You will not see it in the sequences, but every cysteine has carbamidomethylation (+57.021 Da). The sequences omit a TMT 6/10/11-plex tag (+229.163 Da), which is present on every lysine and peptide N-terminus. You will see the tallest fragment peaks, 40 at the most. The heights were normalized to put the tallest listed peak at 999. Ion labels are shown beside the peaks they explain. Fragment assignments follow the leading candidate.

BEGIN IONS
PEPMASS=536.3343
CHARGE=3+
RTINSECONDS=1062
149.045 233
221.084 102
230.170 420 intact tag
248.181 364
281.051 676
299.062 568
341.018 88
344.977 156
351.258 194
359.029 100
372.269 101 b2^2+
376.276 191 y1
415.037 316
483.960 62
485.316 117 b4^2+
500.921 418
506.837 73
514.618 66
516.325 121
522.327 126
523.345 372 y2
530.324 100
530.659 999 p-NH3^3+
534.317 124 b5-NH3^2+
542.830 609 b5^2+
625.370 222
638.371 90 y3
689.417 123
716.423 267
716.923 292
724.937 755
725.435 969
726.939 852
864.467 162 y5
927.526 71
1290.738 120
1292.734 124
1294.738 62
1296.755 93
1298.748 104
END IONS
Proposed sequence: KRPEDFK
Probability correct: 95%
Formula: C65[13C]12H126N15[15N]3O18
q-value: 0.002
Observed mass: 1605.981 Da
Residues the ladder does not order: K1-R2, P3-E4

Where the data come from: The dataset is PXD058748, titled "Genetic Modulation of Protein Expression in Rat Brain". Derived from Rattus norvegicus. Recorded for this sample: material: whole brain. The proteins had been digested by trypsin. The instrument in this experiment was Orbitrap Fusion; ions were fragmented by HCD.